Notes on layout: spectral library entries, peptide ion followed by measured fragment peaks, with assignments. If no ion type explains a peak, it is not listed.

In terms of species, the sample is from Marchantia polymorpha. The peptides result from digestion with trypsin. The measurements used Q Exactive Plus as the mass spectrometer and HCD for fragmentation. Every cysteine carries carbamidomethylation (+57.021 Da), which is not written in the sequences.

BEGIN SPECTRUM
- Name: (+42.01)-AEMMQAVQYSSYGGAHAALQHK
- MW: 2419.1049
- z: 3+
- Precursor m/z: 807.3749
101.07:10.28 (imm(Q))
102.05:26.20 (imm(E))
104.05:30.49 (imm(M))
110.07:13.28 (imm(H))
114.05:32.01 (b1)
129.10:10.53 (y1-H2O)
136.08:8.86 (imm(Y))
147.11:8.59 (y1)
228.13:12.16 (VQ internal)
243.10:100.00 (b2)
260.11:13.16 (MQ internal)
284.17:17.22 (y2)
299.17:14.34 (QAV internal)
331.14:12.60 (MQA internal)
346.14:24.73 (a3)
374.14:96.24 (b3)
391.15:8.83 (MMQ internal)
505.18:31.42 (b4)
525.31:7.38 (y4)
596.35:10.42 (y5)
663.83:22.23 (y13^2+)
667.39:10.21 (y6)
704.27:26.10 (b6)
736.35:8.60 (y14-H2O^2+)
745.36:32.28 (y14^2+)
800.39:15.95 (y15-H2O^2+)
800.88:35.28 (y15-NH3^2+)
804.45:10.04 (y7)
809.39:25.17 (y15^2+)
858.92:37.92 (y16^2+)
894.44:36.79 (y17^2+)
949.46:7.67 (y18-H2O^2+)
949.96:25.49 (y18-NH3^2+)
958.47:16.88 (y18^2+)
989.52:22.72 (y10)
1023.99:17.07 (y19^2+)
1152.58:10.49 (y11)
1239.61:10.54 (y12)
1326.65:17.96 (y13)
1489.71:13.12 (y14)
END SPECTRUM
Match confidence: 0.99

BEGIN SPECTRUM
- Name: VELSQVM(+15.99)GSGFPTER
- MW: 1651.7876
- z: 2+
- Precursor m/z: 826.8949
101.07:21.37 (imm(Q))
175.12:42.87 (y1)
201.12:55.62 (a2)
216.10:17.99 (SQ internal)
228.13:27.00 (QV internal)
229.12:89.36 (b2)
502.26:87.89 (y4)
706.34:32.54 (y6)
793.38:20.70 (y7)
850.40:82.03 (y8)
933.44:43.55 (y9-CH4SO)
997.44:100.00 (y9)
1096.50:54.39 (y10)
1224.57:22.81 (y11)
1311.58:27.73 (y12)
END SPECTRUM
Match confidence: 0.90

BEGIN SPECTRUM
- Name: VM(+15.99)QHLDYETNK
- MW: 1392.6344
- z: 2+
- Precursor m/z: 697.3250
110.07:17.68 (imm(H))
129.10:100.00 (y1-H2O)
130.09:21.11 (y1-NH3)
136.08:13.07 (imm(Y))
147.11:40.34 (y1)
183.11:14.02 (b2-CH4SO)
247.11:23.89 (b2)
261.16:31.22 (y2)
362.20:27.10 (y3)
510.24:14.65 (y8^2+)
512.23:16.95 (b4)
565.76:19.50 (y9-NH3^2+)
647.79:27.35 (y10^2+)
654.31:21.27 (y5)
665.32:89.43 (precursor-CH4SO^2+)
676.34:11.87 (b6-CH4SO)
688.31:14.18 (precursor-H2O^2+)
688.81:24.29 (precursor-NH3^2+)
740.34:23.85 (b6)
769.33:20.98 (y6)
882.41:27.05 (y7)
1019.47:39.31 (y8)
1032.44:24.48 (b8)
1115.47:14.83 (b9-H2O)
1130.52:25.01 (y9-NH3)
1147.53:18.87 (y9)
END SPECTRUM
Match confidence: 0.99

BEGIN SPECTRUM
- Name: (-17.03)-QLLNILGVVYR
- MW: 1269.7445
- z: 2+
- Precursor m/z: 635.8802
175.12:16.20 (y1)
200.14:21.29 (LN-CO internal)
228.13:39.00 (LN internal)
338.21:16.11 (b3)
424.25:8.66 (a4)
437.25:16.29 (y3)
452.25:35.04 (b4)
565.33:38.39 (b5)
593.34:100.00 (y5)
706.42:97.85 (y6)
819.50:17.04 (y7)
933.54:20.61 (y8)
END SPECTRUM
Match confidence: 0.99

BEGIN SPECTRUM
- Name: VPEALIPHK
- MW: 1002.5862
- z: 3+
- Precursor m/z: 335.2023
110.07:16.08 (imm(H))
129.10:35.57 (y1-H2O)
130.09:28.08 (y1-NH3)
147.11:35.89 (y1)
169.13:6.59 (a2)
191.12:18.82 (y3^2+)
266.16:16.69 (y2-H2O)
284.17:27.64 (y2)
298.14:51.17 (PEA internal)
363.21:12.94 (y3-H2O)
369.21:7.47 (a4)
381.22:100.00 (y3)
397.21:23.58 (b4)
411.22:37.08 (PEAL internal)
452.77:11.53 (y8^2+)
482.30:15.53 (a5)
510.29:10.80 (b5)
524.31:8.93 (PEALI internal)
678.43:14.86 (y6)
807.47:11.46 (y7)
END SPECTRUM
Match confidence: 0.99

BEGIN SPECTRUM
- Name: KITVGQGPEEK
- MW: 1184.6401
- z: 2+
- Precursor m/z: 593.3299
129.10:100.00 (y1-H2O)
130.09:5.89 (y1-NH3)
147.11:12.72 (y1)
258.14:5.97 (y2-H2O)
276.16:6.72 (y2)
343.23:4.35 (b3)
502.25:7.15 (y4)
559.27:11.21 (y5)
584.32:6.02 (precursor-H2O^2+)
584.82:10.28 (precursor-NH3^2+)
744.35:24.90 (y7)
843.42:12.36 (y8)
910.50:6.09 (b9)
926.45:4.02 (y9-H2O)
944.47:50.24 (y9)
1057.54:15.80 (y10)
END SPECTRUM
Match confidence: 0.99